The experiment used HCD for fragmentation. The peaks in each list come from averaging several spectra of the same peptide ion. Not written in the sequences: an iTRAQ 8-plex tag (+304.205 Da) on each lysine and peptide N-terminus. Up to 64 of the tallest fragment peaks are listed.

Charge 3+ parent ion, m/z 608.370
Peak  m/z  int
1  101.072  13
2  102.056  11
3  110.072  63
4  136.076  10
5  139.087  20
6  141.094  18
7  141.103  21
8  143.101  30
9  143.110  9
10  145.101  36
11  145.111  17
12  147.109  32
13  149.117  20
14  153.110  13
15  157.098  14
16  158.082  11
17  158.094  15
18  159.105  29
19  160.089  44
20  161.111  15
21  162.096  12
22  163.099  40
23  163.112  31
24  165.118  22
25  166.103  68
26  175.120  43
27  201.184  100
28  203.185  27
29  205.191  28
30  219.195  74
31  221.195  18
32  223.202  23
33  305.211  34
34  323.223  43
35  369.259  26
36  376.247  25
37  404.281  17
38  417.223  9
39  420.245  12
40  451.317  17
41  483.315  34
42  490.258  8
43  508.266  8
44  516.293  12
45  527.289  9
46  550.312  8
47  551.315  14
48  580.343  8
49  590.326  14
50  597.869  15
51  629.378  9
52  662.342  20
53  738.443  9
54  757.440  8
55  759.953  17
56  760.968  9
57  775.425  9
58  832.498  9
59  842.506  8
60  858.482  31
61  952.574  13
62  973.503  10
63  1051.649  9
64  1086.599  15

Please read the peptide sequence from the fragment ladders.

The precursor's neutral mass is 1822.088 Da, given m/z 608.370 and charge 3+.

Reading from the C-terminal end, the y series starts at water plus a proton (19.018):
y1 175.120: +156.102 = R
y 417.223: +242.103 = a gap (could be N + Q, in either order)
y 516.293: +99.070 = V
y 629.378: +113.085 = L/I
y 757.440: +128.062 = Q
y 858.482: +101.042 = T
y 973.503: +115.021 = D
y 1086.599: +113.096 = L/I
How far from the last y ion to MH+? 736.50 = K(+304.21) with the terminal +304.21

So far the sequence reads KLDTQLV[gap 242.103]R, with masses in place of the unread parts. I and L are not distinguished.

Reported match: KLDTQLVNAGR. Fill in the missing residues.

NAG accounts for the 242.103 gap (calc. 242.102).
Peptide mass: 1822.089 Da (calculated).

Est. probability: 0.99
Peak identities: Q immonium (101.072); y1-NH3 (158.094); y1 (175.120); intact tag (305.211); b1²⁺ (369.259); y4 (417.223); b3²⁺ (483.315); y5 (516.293); b5²⁺ (597.869); y6 (629.378); y7 (757.440); b8²⁺ (760.968); y8 (858.482); y9 (973.503); y10 (1086.599)